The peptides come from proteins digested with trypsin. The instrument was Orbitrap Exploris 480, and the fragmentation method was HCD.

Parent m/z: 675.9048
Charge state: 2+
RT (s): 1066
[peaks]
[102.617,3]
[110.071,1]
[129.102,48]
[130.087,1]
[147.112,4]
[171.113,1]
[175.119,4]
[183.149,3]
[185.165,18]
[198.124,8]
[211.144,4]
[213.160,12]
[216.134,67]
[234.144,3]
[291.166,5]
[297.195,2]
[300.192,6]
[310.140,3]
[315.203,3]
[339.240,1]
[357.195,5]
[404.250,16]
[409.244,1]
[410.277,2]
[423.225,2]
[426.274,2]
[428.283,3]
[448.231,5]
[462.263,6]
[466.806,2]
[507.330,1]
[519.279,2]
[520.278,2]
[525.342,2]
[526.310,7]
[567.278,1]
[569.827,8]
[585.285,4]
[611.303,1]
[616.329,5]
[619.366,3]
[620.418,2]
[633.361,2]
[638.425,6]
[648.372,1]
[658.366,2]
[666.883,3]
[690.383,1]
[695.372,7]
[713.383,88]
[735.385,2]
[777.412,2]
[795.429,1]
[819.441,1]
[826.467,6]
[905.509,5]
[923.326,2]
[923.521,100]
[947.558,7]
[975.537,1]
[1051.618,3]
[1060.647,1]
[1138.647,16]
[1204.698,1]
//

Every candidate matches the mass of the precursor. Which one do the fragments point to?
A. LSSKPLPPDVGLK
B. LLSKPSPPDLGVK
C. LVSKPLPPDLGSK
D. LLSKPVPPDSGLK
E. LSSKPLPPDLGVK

The answer is C. Ion matches (b and y): 3 for A, 3 for B, 24 for C, 10 for D and 3 for E.

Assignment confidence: near certain, 99%
Fragment annotation: y1-H2O at 129.102; y1-NH3 at 130.087; y1 at 147.112; int LG at 171.113; int PL-CO at 183.149; a2 at 185.165; int PL at 211.144; b2 at 213.160; y2-H2O at 216.134; y2 at 234.144; y3 at 291.166; int VSK-H2O at 297.195; b3 at 300.192; int PPD at 310.140; int VSK at 315.203; int KPL at 339.240; y7^2+ at 357.195; y4 at 404.250; b4-H2O at 410.277; int LPPD at 423.225; int SKPL at 426.274; b4 at 428.283; y9^2+ at 462.263; b5-H2O at 507.330; y5 at 519.279; int PLPPD at 520.278; b5 at 525.342; y10^2+ at 526.310; int PPDLGS at 567.278; y11^2+ at 569.827; y6 at 616.329; y12^2+ at 619.366; b6-H2O at 620.418; int PLPPDL at 633.361; b6 at 638.425; y7-H2O at 695.372; y7 at 713.383; y8 at 826.467; y9-H2O at 905.509; y9 at 923.521; b9 at 947.558; y10 at 1051.618; b10 at 1060.647; y11 at 1138.647; b12 at 1204.698